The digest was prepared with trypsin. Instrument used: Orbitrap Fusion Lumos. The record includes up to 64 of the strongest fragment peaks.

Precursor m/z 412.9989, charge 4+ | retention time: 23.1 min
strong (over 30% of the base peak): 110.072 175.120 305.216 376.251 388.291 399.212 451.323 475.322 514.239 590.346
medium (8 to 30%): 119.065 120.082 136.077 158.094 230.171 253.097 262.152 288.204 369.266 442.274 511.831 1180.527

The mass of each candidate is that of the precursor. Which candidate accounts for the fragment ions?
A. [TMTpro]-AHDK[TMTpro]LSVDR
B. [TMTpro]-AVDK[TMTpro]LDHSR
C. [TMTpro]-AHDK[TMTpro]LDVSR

It's B: [TMTpro]-AVDK[TMTpro]LDHSR.

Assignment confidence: confident, 99%
Annotation: Imm-H 110.07; y1-NH3 158.09; y1 175.12; y2 262.15; whole tag 305.22; b1 376.25; y3 399.21; b2 475.32; b4++ 511.83; y4 514.24; b3 590.35